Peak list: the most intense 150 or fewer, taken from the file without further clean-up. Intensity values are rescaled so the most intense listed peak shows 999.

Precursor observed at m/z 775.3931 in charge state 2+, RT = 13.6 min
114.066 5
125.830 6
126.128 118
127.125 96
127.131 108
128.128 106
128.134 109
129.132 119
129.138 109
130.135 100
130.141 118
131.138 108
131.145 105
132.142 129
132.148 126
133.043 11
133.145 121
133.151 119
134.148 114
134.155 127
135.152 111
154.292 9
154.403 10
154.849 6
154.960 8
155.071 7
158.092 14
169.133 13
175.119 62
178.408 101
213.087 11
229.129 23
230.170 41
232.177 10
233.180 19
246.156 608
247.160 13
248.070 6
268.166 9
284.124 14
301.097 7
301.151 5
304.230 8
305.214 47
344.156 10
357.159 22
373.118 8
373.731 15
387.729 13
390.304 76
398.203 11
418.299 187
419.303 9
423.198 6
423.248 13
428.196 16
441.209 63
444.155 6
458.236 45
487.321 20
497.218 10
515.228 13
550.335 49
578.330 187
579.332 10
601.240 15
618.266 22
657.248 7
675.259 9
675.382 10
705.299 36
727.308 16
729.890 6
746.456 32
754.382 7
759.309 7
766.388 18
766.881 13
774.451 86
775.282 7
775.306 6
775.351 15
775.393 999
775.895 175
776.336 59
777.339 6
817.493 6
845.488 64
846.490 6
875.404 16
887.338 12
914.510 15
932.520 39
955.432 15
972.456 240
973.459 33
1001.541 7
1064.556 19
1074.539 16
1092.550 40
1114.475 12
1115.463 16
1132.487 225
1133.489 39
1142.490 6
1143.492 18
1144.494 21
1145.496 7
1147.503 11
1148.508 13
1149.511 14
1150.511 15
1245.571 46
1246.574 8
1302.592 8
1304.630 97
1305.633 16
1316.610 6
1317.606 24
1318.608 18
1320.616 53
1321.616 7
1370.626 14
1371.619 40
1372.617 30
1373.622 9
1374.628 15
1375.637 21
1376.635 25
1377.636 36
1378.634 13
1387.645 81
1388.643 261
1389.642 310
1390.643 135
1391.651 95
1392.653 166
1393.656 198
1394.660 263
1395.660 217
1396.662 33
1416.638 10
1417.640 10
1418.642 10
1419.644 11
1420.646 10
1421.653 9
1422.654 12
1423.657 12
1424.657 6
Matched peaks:
  175.119 y1
  246.156 y2
  458.236 y4
  618.266 y5
  705.299 y6
  875.404 y8
  972.456 y9
  1132.487 y10
  418.299 b1
  578.330 b2
  675.382 b3
  845.488 b5
  932.520 b6
  1092.550 b7
  1304.630 b9
  158.092 y1-17
  229.129 y2-17
  344.156 y3-17
  441.209 y4-17
  601.240 y5-17
  759.309 y7-17
  955.432 y9-17
  1114.475 y10-18
  1115.463 y10-17
  914.510 b6-18
  1074.539 b7-18
  390.304 a1
  550.335 a2
  817.493 a5
  1064.556 a7
  766.388 p-18^2
  775.393 p^2
  213.087 int(PD)
  248.070 int(SC[Carbamidomethyl])
  268.166 int(PVA)
  284.124 int(PDA)
  357.159 int(C[Carbamidomethyl]PV)
  373.118 int(C[Carbamidomethyl]PD)
  428.196 int(C[Carbamidomethyl]PVA)
  444.155 int(C[Carbamidomethyl]PDA)
  515.228 int(PVASC[Carbamidomethyl])
  133.043 imm(C(cam))
  305.214 tag ion
  126.128 tag reporter
  127.125 tag reporter
  127.131 tag reporter
  128.128 tag reporter
  128.134 tag reporter
  129.132 tag reporter
  129.138 tag reporter
  130.135 tag reporter
  130.141 tag reporter
  131.138 tag reporter
  131.145 tag reporter
  132.142 tag reporter
  132.148 tag reporter
  133.145 tag reporter
  133.151 tag reporter
  134.148 tag reporter
  134.155 tag reporter
  135.152 tag reporter
  247.160 y2 iso1
  419.303 b1 iso1
  579.332 b2 iso1
  775.895 p^2 iso1
  846.490 b5 iso1
  973.459 y9 iso1
  1133.489 y10 iso1
  1305.633 b9 iso1
Shortlist:
#1 [TMTpro]-LC[Carbamidomethyl]PVASC[Carbamidomethyl]PDAR (prob. 0.99)
Modified residues: a TMTpro tag on the N-terminus, carbamidomethylation on C2 and carbamidomethylation on C7 | Mass error: +0.2 ppm | Bond coverage: 8 of 10 | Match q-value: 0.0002 | Source protein: Leucine-rich repeat and WD repeat-containing protein 1 (LRWD1, Q9UFC0) | Residues: 448-458 | Residues whose order the peaks leave open: V4-A5, P8-D9

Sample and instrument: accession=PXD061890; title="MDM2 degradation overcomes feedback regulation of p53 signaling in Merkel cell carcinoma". Origin (species): Homo sapiens. The study tests whether degrading MDM2 (KTX-049, KT-253) activates p53 more potently than inhibiting it (DS-3032) in Merkel cell carcinoma. In this dataset, virus-positive MCC cell lines MKL-1 and WaGa were treated in triplicate with DMSO, KTX-049 or DS-3032 for 1 or 24 h. Their proteomes were profiled by TMT multiplexing, with each run being one fraction of a cell-line plex. Digestion: trypsin. Fragmentation: HCD; instrument: Orbitrap Fusion Lumos.